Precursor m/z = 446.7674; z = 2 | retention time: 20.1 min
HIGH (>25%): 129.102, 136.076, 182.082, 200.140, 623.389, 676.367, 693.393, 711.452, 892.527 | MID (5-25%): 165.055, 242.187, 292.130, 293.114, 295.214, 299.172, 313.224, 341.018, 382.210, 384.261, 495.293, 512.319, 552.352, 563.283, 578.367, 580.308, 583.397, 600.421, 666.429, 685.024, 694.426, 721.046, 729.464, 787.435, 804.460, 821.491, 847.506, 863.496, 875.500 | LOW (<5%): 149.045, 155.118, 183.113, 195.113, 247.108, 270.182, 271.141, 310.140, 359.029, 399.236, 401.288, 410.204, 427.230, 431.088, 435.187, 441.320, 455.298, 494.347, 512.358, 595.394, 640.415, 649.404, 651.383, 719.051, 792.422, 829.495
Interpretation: AKIKAAQY
ID confidence: 99%
Modifications: none
Formula: C41H69N11O11
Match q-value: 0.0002
Source protein: Muscleblind-like protein 1 (MBNL1, Q9NR56)
Residues: 245-252
Precursor neutral mass: 891.520 Da
Order not shown by the fragments: none
Identified fragments: imm Y 136.076, y(1) 182.082, b(2)-NH3 183.113, b(2) 200.140, int KI 242.187, int AAQ 271.141, y(2)-H2O 292.130, y(2)-NH3 293.114, b(3)-H2O 295.214, y(2) 310.140, b(3) 313.224, int IKAA 384.261, int KAAQ 399.236, y(4)-NH3 435.187, b(4) 441.320, b(5)-H2O 494.347, b(5) 512.358, y(5)-NH3 563.283, y(5) 580.308, b(6) 583.397, y(6)-NH3 676.367, y(6) 693.393, b(7)-NH3 694.426, b(7) 711.452, y(7)-NH3 804.460, y(7) 821.491, p 892.527

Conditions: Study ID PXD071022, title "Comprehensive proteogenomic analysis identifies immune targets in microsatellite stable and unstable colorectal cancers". Source organism: Homo sapiens. HLA class I immunopeptidomics of primary colorectal tumours was combined with matched RNA-seq. The aim was to find tumour-associated and aberrantly expressed tumour-specific antigens, and to test whether microsatellite-stable tumours are antigen poor compared with microsatellite-unstable ones. Each tumour gave one immunoprecipitation, injected twice. Recorded for this sample: material: primary tumor tissue (colon); clinical group: colorectal adenocarcinoma; extract: HLA class I peptides (W6/32 immunoprecipitation). The peptides under study were measured in the absence of a protease digestion step. Acquisition was done on Orbitrap Ascend.